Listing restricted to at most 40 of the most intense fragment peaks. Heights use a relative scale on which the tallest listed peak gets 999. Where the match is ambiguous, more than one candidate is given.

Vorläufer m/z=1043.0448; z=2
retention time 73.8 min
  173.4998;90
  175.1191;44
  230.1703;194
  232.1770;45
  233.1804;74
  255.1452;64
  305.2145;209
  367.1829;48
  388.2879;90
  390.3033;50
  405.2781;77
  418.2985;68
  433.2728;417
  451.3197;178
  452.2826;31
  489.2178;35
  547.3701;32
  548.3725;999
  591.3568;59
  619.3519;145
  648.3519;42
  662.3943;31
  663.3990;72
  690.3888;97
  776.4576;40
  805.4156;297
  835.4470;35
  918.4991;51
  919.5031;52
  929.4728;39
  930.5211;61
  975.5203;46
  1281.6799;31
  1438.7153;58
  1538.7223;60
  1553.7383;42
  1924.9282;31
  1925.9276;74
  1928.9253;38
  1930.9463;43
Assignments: 451.3197: y1 +K[+304.2071]; 548.3725: y2 +P; 663.3990: y3 +D; 835.4470: y5 +GD; 433.2728: b1 +[+304.2071]-Q; 619.3519: b2 +W; 690.3888: b3 +A; 805.4156: b4 +D; 918.4991: b5 +I; 975.5203: b6 +G; 405.2781: a1; 591.3568: a2; 662.3943: a3; 305.2145: tag ion; 919.5031: b5 iso1
Peptide candidates:
1. [+304.2071]-QWADIGFQGDDPK[+304.2071] (99%)
Molecular formula: C82[13C]14H143N19[15N]4O28; Mass error: -3.5 ppm; Bond coverage: 10 of 12; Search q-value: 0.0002; Source protein: RCG51066 (Elmod2, A6IYF4); Residues: 151-163; Measured neutral mass: 2084.075 Da; Residues the ladder does not order: F7-Q8, G9-D10

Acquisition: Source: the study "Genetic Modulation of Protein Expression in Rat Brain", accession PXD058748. The sample was prepared from Rattus norvegicus. The digesting enzyme was trypsin. Note that the data were acquired on Orbitrap Fusion with HCD fragmentation.